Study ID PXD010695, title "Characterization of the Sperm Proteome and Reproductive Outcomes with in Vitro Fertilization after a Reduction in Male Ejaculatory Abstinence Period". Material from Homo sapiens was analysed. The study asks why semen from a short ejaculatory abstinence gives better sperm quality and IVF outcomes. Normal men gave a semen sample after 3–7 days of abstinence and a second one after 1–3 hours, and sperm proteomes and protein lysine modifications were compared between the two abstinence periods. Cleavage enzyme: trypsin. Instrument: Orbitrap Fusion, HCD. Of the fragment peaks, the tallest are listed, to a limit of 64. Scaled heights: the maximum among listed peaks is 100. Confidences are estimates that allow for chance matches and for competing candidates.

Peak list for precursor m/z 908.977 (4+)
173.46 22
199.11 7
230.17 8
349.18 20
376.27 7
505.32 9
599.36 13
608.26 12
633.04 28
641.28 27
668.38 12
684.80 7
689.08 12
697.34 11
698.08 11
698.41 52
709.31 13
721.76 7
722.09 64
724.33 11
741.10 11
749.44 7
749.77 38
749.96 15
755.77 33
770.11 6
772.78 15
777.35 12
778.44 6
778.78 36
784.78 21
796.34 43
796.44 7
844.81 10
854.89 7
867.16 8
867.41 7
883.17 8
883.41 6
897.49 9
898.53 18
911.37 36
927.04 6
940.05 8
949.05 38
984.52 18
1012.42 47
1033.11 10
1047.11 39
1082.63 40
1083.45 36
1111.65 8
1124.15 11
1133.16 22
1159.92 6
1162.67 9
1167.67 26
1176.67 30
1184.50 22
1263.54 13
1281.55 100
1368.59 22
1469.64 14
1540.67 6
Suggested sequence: [TMT6plex]-QEK[TMT6plex]PAEK[TMT6plex]PAETPVATSPTATDSTSGDSSR 99%
Modified residues: a TMT 6/10/11-plex tag on the N-terminus, a TMT 6/10/11-plex tag on K3 and a TMT 6/10/11-plex tag on K7
Molecular formula: C144[13C]12H257N38[15N]3O57
Calculated mass: 3631.8786 Da
Cleavages seen: 15 of 28
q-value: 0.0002
Source protein: UV excision repair protein RAD23 homolog B (RAD23B, P54727)
Location: 145-173
Neutral mass: 3631.879 Da
Fragment ions: y3+ 349.18, y6+ 608.26, y7+ 709.31, y8+ 796.34, y9+ 911.37, y10+ 1012.42, y11+ 1083.45, y12+ 1184.50, y13+ 1281.55, y13++ 641.28, y14+ 1368.59, y14++ 684.80, y15+ 1469.64, y16+ 1540.67, b7++ 749.96, b10++ 898.53, b10+++ 599.36, b11++ 949.05, b11+++ 633.04, b13++ 1047.11, b13+++ 698.41, b14++ 1082.63, b14+++ 722.09, b15++ 1133.16, b15+++ 755.77, b16++ 1176.67, b16+++ 784.78, y13-H2O+ 1263.54, b11-H2O++ 940.05, b15-H2O++ 1124.15, b16-H2O++ 1167.67, int(TP) 199.11, whole tag 230.17